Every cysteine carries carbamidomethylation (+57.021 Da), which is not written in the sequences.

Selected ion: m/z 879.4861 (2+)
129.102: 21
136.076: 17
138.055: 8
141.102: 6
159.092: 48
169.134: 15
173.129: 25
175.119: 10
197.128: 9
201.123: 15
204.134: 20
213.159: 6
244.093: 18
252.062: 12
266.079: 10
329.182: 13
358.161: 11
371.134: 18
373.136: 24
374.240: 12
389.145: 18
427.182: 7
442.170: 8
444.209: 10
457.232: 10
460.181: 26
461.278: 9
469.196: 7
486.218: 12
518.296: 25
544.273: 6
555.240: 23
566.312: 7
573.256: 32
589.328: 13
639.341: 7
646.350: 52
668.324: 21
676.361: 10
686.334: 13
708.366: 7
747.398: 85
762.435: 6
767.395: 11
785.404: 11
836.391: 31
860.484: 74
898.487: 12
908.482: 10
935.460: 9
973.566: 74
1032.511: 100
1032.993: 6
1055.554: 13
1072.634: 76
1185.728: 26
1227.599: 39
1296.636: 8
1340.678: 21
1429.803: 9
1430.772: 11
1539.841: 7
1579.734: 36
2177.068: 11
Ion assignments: 129.102 [y1-18] | 173.129 [a2] | 201.123 [b2] | 204.134 [y2] | 213.159 [int IV] | 244.093 [int QD] | 329.182 [b3] | 358.161 [int DEI] | 373.136 [int QDE] | 374.240 [y4] | 427.182 [b4-17] | 444.209 [b4] | 457.232 [int DEIV] | 486.218 [int IQDE] | 518.296 [y6] | 555.240 [b5-18] | 573.256 [b5] | 589.328 [y7] | 646.350 [y8] | 668.324 [b6-18] | 686.334 [b6] | 747.398 [y9] | 767.395 [b7-18] | 785.404 [b7] | 860.484 [y10] | 898.487 [b8] | 973.566 [y11] | 1072.634 [y12] | 1185.728 [y13] | 1539.841 [y16-18]
Best candidate: SIQDEIVLITGAGSGIGK [firm]
Theoretical neutral mass: 1756.9571 Da; Error: +0.3 ppm; Matched intensity: 57%; From protein: Epidermal retinol dehydrogenase 2 (NEMVEDRAFT_v1g194889, A7SZ09); Species: Nematostella vectensis; Observed mass: 1756.958 Da; Residues whose order the peaks leave open: S1-I2, G13-S14, G15-I16, G17-K18

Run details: The specimen is from Nematostella vectensis. Cleaved with trypsin. The measurements were made on Q Exactive. Charge deconvolution was applied to those fragments whose charge was readable.